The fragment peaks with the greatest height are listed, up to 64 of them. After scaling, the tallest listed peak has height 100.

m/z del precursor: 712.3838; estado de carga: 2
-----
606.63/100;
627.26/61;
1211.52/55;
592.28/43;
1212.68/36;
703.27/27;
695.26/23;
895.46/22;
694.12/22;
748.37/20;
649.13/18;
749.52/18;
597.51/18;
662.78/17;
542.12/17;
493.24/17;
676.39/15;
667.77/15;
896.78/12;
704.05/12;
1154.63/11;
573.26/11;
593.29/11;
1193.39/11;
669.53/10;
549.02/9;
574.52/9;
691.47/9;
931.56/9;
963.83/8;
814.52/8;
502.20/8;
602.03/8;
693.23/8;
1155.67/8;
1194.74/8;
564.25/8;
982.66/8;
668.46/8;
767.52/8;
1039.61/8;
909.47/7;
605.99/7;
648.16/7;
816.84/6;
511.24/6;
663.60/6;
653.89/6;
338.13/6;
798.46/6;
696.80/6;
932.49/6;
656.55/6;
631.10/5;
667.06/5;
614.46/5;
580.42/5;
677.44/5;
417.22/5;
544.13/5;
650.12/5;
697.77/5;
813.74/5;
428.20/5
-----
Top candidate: VIGN(+0.98)GSFGVVFQAK (high, 98%)
Elemental formula: C66H102N16O19; Monoisotopic mass: 1422.7507 Da; Share of listed intensity explained: 48%; Precursor neutral mass: 1422.753 Da
Assignments:
606.63 y12++
1211.52 y12
592.28 y5
1212.68 y12 isotope
703.27 p-H2O++
895.46 y8
748.37 y7
662.78 y13++
493.24 y4
676.39 b7
1154.63 y11
593.29 y5 isotope
691.47 y6
931.56 b10
1155.67 y11 isotope
1039.61 y10
511.24 b6-H2O
932.49 b10 isotope
677.44 b7 isotope

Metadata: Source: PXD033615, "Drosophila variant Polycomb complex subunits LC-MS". Experimental condition: organism: Drosophila melanogaster; material: embryo nuclear extract; time: 12 to 24 h embryos; treatment: bait Pcl; genotype: BioTAP-tagged transgenic line; method: BioTAP-XL affinity purification. The digesting enzyme was trypsin. Peptide fragmentation: CID. Expect fragment mass errors of up to 0.5 m/z.